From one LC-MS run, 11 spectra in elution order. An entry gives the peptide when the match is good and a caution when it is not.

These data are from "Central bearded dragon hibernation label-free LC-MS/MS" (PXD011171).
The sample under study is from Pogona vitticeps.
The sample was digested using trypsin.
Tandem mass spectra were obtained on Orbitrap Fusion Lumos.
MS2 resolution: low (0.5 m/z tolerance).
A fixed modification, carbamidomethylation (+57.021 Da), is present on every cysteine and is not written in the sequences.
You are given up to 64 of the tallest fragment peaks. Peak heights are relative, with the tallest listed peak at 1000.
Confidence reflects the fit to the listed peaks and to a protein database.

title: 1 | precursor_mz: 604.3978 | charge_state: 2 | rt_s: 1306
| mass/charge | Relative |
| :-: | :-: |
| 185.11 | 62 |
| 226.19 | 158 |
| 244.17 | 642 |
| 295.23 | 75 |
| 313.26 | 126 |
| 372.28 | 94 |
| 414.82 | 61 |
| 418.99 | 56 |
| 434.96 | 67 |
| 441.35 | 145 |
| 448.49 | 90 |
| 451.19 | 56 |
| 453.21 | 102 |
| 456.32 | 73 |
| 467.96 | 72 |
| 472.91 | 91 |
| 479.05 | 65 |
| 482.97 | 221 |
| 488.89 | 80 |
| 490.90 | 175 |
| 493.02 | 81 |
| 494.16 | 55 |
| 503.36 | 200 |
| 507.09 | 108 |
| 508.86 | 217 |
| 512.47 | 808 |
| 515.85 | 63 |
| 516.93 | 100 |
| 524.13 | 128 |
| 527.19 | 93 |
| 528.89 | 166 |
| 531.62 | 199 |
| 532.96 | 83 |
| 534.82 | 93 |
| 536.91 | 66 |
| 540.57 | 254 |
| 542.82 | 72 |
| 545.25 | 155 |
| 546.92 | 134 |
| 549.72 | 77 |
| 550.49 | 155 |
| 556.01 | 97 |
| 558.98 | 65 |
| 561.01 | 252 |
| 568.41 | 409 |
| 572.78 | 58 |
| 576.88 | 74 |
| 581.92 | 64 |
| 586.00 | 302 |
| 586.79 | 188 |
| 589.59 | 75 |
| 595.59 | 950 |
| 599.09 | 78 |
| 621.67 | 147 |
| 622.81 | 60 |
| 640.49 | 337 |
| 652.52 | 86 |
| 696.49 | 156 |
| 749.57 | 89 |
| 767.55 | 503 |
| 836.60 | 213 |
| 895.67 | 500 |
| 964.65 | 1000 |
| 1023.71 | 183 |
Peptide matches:
  SPKKAKPVKPK [0.99]
Share of listed intensity explained: 62%
Bonds covered: 9 of 10
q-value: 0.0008
Peak annotations: 185.11 b2 | 226.19 y2-H2O | 244.17 y2 | 295.23 b3-H2O | 313.26 b3 | 372.28 y3 | 441.35 b4 | 448.49 y8++ | 482.97 b9++ | 512.47 y9++ or b5 | 531.62 b10++ | 561.01 y10++ | 568.41 y5 | 595.59 precursor-H2O++ | 640.49 b6 | 696.49 y6 | 749.57 y7-H2O | 767.55 y7 | 836.60 b8 | 895.67 y8 | 964.65 b9 | 1023.71 y9

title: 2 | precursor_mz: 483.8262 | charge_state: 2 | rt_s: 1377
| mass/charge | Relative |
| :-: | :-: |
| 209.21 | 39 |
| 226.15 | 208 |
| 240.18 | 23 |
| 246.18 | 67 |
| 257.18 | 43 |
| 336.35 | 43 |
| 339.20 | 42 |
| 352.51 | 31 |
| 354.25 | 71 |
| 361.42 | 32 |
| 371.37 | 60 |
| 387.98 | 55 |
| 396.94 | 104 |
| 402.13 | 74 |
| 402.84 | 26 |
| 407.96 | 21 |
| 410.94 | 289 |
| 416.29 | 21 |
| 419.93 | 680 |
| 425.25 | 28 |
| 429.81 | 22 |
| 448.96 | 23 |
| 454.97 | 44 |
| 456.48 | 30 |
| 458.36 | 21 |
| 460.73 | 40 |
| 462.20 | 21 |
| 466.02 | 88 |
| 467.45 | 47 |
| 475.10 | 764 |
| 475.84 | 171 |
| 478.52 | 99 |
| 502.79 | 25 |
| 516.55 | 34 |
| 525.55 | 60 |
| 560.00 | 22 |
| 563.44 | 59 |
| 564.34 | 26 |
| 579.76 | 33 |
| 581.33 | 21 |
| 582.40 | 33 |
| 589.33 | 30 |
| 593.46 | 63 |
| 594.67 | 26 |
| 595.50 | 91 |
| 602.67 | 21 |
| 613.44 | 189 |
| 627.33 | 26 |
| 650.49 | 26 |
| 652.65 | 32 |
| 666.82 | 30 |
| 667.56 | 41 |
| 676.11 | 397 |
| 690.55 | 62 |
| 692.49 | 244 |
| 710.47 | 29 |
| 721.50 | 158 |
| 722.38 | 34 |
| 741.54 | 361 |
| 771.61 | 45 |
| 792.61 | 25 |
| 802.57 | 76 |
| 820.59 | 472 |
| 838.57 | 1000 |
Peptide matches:
  KPKKPAAVK [0.90]
Share of listed intensity explained: 63%
Bonds covered: 6 of 8
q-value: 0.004
Peak annotations: 209.21 b2-NH3 | 226.15 b2 | 246.18 y2 | 336.35 b3-H2O | 354.25 b3 | 410.94 b8++ | 419.93 y8++ | 475.10 precursor-H2O++ | 613.44 y6 | 650.49 b6 | 721.50 b7 | 722.38 b7 isotope | 741.54 y7 | 792.61 a8 | 802.57 b8-H2O | 820.59 b8 | 838.57 y8

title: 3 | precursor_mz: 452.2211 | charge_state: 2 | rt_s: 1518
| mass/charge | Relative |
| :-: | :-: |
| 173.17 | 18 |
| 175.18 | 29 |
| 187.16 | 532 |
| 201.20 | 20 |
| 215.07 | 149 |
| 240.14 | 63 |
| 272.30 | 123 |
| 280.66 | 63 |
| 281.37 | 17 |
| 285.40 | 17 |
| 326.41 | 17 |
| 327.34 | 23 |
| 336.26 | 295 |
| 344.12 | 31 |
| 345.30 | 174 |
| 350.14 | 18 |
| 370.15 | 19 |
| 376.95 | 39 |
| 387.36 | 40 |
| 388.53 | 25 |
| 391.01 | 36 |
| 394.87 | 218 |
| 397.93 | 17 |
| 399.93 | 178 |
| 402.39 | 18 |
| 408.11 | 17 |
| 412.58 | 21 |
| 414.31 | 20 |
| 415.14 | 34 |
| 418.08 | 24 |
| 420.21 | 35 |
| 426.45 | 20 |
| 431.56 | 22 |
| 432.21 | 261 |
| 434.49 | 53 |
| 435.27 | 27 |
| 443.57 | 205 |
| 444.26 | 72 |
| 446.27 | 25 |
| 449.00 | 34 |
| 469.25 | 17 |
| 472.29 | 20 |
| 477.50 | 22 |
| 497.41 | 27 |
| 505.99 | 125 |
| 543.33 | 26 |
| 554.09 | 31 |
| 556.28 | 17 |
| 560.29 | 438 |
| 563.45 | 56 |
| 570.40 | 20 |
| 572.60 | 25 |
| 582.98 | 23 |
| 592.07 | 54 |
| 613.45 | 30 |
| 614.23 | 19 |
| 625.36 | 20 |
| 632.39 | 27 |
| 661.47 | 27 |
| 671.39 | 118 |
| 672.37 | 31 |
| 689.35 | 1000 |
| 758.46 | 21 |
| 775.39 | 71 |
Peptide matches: not identified

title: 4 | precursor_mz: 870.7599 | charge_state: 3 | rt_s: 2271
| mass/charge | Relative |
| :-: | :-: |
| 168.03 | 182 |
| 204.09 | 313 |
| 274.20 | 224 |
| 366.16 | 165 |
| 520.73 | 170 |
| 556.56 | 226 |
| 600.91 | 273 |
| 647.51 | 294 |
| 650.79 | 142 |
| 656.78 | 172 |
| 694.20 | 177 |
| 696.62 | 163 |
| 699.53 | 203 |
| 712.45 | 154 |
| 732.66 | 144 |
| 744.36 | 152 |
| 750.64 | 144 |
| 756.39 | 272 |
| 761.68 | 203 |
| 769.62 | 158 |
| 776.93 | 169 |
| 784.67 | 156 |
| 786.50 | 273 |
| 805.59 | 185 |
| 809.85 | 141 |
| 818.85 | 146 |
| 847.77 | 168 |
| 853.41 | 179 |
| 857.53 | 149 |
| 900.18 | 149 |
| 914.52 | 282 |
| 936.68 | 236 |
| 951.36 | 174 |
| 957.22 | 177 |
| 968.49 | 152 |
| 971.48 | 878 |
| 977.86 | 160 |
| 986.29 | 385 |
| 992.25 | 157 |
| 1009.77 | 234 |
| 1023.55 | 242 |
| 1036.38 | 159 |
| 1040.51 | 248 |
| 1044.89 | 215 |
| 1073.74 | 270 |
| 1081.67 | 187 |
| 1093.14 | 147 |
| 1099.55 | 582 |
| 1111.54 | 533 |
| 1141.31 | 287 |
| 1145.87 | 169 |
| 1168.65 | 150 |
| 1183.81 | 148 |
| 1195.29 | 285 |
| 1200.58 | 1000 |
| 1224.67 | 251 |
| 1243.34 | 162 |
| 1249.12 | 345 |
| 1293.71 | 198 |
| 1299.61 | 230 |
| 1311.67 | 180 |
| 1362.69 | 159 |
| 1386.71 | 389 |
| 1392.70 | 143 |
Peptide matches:
  ASGLGHASSGGSAALSVTQGGASSHQATR [0.90]
Share of listed intensity explained: 49%
Bonds covered: 12 of 28
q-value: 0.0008
Peak annotations: 520.73 b13++ | 556.56 b14++ | 600.91 y12++ | 647.51 b16-H2O++ | 694.20 y14++ | 699.53 y6 | 750.64 y15++ | 756.39 b18++ | 761.68 y25+++ | 776.93 y16-H2O++ | 786.50 y7 | 857.53 y8 | 914.52 y9 | 951.36 b12-H2O | 971.48 y10 | 1040.51 b13 | 1099.55 y11 | 1111.54 b14 | 1200.58 y12 | 1224.67 b15 | 1299.61 y13 | 1311.67 b16 | 1386.71 y14 | 1392.70 b17-H2O

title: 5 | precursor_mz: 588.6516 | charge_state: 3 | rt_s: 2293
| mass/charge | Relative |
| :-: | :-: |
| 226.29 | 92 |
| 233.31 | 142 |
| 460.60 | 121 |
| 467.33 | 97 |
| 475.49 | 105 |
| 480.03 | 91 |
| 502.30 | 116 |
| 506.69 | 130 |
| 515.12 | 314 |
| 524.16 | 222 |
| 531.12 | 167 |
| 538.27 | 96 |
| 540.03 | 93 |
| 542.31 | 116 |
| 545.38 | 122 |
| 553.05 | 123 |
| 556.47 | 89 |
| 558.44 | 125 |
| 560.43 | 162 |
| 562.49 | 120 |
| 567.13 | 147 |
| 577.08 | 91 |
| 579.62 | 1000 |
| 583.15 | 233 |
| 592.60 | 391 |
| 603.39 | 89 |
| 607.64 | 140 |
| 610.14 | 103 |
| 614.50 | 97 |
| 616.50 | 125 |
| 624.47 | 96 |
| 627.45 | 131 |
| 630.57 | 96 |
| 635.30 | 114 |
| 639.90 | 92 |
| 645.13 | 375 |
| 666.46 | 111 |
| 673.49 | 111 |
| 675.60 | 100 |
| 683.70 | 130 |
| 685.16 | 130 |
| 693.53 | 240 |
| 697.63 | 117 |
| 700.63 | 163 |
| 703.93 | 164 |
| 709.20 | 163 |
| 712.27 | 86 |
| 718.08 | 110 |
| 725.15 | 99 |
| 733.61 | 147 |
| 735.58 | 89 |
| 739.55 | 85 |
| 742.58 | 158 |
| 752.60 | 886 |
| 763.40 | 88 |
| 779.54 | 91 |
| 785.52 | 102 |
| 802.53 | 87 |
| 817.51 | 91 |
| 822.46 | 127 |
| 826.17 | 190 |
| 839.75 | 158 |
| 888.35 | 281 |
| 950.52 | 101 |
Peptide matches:
  LFSQGQDVSNKVKASR [0.90]
Share of listed intensity explained: 22%
Bonds covered: 7 of 15
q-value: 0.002
Peak annotations: 515.12 b5-H2O | 560.43 y5 | 616.50 y11++ | 645.13 y12++ | 709.20 y13++ | 752.60 y14++ | 802.53 y7 | 826.17 y15++

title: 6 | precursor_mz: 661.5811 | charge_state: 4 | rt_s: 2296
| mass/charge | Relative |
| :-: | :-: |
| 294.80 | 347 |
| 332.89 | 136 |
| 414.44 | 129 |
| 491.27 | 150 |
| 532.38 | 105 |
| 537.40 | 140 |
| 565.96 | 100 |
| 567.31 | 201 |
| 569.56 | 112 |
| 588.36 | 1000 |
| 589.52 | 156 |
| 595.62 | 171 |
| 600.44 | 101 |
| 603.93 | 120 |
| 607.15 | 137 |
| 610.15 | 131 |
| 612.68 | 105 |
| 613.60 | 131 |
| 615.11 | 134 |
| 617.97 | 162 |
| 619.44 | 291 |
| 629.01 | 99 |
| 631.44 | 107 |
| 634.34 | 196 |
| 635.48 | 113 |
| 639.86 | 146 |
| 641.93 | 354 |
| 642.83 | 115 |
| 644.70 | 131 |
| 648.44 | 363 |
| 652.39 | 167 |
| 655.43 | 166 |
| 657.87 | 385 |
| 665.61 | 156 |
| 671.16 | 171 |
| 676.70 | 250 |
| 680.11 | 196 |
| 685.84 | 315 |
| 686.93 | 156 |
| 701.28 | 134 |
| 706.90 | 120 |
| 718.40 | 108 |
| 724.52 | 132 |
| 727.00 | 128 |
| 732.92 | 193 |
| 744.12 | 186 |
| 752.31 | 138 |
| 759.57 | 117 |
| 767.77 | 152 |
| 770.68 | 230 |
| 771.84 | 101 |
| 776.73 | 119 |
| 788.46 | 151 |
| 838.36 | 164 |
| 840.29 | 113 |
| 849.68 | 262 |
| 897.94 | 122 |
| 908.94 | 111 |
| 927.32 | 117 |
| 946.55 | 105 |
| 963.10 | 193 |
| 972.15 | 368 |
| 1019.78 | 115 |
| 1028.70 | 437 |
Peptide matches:
  RIEQHYFEGHNKASSASLPSSAAR [0.90]
Share of listed intensity explained: 33%
Bonds covered: 7 of 23
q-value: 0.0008
Peak annotations: 294.80 y6++ | 332.89 b5++ | 414.44 b6++ | 491.27 y5 | 588.36 y6 | 589.52 y6 isotope | 648.44 b17+++ | 701.28 y7 | 788.46 y8 | 849.68 b14++ | 908.94 y18++ | 946.55 y10 | 972.15 b17++ | 1028.70 b18++

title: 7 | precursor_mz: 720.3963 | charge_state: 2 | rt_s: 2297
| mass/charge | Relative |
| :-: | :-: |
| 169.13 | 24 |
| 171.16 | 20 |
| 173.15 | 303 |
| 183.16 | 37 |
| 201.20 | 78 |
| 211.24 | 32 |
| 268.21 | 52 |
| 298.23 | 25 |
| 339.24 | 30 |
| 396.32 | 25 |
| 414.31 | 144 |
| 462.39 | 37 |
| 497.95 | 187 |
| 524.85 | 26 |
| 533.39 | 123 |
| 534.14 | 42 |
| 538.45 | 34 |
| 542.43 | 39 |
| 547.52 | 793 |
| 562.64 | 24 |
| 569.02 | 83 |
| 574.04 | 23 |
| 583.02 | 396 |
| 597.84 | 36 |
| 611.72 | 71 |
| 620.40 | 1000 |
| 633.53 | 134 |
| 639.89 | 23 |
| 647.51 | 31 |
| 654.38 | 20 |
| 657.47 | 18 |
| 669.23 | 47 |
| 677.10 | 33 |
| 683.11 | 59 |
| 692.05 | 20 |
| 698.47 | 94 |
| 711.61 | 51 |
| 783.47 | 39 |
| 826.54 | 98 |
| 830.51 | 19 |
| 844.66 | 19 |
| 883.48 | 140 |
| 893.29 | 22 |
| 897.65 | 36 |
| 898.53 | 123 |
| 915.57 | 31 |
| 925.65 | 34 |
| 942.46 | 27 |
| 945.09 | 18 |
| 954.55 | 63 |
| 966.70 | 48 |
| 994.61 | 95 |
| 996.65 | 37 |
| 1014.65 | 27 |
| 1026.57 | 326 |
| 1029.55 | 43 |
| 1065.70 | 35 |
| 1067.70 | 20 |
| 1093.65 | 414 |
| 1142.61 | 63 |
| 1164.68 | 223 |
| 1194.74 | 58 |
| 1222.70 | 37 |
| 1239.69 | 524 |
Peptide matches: no peptide assigned

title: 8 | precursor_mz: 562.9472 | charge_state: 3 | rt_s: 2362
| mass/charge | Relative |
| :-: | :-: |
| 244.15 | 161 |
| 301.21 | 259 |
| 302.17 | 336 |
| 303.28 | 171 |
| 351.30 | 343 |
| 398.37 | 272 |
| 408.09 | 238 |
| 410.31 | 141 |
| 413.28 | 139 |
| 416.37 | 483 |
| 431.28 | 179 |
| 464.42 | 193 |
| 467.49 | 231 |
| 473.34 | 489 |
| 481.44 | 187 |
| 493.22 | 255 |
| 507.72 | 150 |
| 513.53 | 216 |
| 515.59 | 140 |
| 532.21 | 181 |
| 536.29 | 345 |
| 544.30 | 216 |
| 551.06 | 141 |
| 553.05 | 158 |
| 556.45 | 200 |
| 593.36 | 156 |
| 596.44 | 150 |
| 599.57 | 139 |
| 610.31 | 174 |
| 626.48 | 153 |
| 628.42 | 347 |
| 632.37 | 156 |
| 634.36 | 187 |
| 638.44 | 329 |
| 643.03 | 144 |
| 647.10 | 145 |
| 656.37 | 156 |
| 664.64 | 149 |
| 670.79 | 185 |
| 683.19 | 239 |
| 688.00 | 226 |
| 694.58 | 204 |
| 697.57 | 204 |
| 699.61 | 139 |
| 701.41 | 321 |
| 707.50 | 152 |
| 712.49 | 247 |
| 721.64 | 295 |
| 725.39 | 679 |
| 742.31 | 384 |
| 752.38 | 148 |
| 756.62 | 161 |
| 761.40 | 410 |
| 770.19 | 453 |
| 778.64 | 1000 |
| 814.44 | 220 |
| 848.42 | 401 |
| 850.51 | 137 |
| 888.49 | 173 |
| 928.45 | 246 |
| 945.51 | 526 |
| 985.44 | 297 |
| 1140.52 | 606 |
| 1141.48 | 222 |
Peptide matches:
  SSKLPDNPSERETNI [0.99]
Share of listed intensity explained: 32%
Bonds covered: 9 of 14
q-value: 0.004
Peak annotations: 416.37 b4 | 473.34 y8++ | 610.31 b6-H2O | 628.42 b6 | 632.37 y5 | 670.79 b12++ | 712.49 b13-H2O++ | 721.64 b13++ | 742.31 b7 | 761.40 y6 | 778.64 b14++ | 848.42 y7 | 928.45 y8-NH3 | 945.51 y8

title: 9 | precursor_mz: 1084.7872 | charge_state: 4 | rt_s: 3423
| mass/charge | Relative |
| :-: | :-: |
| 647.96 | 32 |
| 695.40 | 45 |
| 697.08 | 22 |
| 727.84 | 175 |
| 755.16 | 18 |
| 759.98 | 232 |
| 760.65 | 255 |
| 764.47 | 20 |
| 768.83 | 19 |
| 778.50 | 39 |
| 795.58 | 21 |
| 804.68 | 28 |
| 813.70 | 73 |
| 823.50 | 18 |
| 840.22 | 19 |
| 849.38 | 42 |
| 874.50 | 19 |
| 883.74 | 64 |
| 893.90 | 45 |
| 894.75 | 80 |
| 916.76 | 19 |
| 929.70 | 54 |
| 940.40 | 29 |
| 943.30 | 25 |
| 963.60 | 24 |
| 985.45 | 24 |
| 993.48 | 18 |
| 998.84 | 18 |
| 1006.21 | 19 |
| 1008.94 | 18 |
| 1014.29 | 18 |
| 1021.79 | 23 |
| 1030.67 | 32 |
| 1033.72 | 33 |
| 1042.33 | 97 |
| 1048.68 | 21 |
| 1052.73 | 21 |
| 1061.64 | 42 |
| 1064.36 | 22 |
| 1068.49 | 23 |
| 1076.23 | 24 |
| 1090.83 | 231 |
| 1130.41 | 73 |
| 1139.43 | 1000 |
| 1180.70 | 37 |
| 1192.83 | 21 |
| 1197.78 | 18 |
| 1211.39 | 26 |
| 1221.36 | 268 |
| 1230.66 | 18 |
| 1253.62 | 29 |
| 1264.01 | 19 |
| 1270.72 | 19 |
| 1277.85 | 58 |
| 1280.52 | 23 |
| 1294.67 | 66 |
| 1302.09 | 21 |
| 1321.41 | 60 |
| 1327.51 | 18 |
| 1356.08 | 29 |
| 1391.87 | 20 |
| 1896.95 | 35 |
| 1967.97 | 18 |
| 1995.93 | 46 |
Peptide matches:
  TDTVYRSPIM(+15.99)NPYAASLYPPPQAPAANYPAAAARAPVMCR [0.90]
Share of listed intensity explained: 52%
Bonds covered: 9 of 39
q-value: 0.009
Peak annotations: 647.96 b11++ | 727.84 y21+++ | 759.98 y22+++ | 813.70 b14++ | 823.50 b7 | 929.70 y18++ | 1030.67 b18++ | 1042.33 y20++ | 1090.83 y21++ | 1139.43 y22++ | 1180.70 b10 | 1253.62 y12-NH3 | 1294.67 b11 | 1896.95 b17

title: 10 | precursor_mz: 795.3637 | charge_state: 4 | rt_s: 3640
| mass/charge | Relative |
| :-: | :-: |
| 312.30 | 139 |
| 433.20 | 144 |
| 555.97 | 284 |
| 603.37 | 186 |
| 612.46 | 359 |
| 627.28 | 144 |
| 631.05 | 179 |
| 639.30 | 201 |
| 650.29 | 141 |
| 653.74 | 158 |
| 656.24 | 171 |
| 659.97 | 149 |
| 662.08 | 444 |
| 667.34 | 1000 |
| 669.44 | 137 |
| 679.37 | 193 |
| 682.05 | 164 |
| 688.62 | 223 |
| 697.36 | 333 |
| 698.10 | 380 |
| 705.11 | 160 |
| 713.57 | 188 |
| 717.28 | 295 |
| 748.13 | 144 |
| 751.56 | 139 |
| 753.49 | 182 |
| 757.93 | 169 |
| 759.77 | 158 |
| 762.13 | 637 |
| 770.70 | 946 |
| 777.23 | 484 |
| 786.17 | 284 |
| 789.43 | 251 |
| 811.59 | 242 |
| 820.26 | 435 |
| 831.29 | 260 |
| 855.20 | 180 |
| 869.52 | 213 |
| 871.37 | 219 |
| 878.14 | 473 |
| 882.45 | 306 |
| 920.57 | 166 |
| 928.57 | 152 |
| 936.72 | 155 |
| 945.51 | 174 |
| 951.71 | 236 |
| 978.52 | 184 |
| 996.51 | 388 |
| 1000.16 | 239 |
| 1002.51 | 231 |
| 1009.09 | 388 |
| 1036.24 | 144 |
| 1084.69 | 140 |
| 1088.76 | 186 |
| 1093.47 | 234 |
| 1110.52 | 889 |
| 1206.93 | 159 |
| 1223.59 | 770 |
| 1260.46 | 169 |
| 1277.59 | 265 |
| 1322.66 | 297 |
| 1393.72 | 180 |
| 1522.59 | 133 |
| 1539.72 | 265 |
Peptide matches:
  IKASEGMNNGCDFDVFAVINNNTPEEHR [0.99]
Share of listed intensity explained: 61%
Bonds covered: 16 of 27
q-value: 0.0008
Peak annotations: 312.30 y2 | 555.97 y9++ | 612.46 y10++ | 639.30 b12++ | 650.29 y5-NH3 | 662.08 y11++ | 667.34 y5 | 697.36 y12++ | 717.28 b7 | 770.70 b14++ | 811.59 y14-H2O++ or b15-NH3++ | 820.26 b15++ or y14++ | 831.29 b8 | 878.14 y15++ | 882.45 y7 | 945.51 b9 | 951.71 y16++ | 978.52 b18++ or y8-H2O | 996.51 y8 | 1000.16 y17-H2O++ | 1002.51 b10 | 1009.09 y17++ | 1093.47 y9-NH3 | 1110.52 y9 | 1223.59 y10 | 1260.46 b12-NH3 | 1277.59 b12 | 1322.66 y11 | 1393.72 y12 | 1539.72 b14

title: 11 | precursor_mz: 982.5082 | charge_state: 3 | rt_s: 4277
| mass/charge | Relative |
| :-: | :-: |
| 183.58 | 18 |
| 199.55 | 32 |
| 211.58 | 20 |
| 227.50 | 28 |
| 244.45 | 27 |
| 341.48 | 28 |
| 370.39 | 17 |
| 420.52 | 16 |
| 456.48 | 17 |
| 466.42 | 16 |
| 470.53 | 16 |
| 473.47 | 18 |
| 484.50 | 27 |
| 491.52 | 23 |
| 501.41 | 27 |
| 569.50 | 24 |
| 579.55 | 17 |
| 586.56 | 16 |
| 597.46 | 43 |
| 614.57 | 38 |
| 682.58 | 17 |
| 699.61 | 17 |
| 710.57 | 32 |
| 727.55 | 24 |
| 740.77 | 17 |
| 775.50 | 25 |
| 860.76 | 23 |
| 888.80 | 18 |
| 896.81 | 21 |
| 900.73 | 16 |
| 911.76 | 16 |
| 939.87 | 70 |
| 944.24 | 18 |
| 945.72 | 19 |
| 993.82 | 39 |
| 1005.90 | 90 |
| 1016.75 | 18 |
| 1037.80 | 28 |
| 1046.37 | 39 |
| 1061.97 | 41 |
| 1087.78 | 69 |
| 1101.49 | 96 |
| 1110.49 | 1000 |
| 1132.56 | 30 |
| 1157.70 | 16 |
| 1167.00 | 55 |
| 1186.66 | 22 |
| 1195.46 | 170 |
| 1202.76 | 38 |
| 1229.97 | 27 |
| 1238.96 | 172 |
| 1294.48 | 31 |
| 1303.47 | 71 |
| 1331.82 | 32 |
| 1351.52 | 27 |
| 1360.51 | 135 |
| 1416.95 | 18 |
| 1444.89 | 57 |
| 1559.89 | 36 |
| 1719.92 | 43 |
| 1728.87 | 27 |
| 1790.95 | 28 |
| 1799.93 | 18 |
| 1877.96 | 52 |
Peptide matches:
  ILNESGLPIMSACDLEDAARKAVASVSK [0.99]
Share of listed intensity explained: 62%
Bonds covered: 13 of 27
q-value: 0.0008
Peak annotations: 341.48 b3 | 727.55 b7 | 860.76 y16++ | 1087.78 y11 | 1101.49 y21-H2O++ or y21-NH3++ | 1110.49 y21++ | 1195.46 y23++ | 1202.76 y12 | 1238.96 y24++ | 1303.47 y25++ | 1331.82 y13 | 1360.51 y26++ | 1444.89 y14 | 1559.89 y15 | 1719.92 y16 | 1790.95 y17 | 1877.96 y18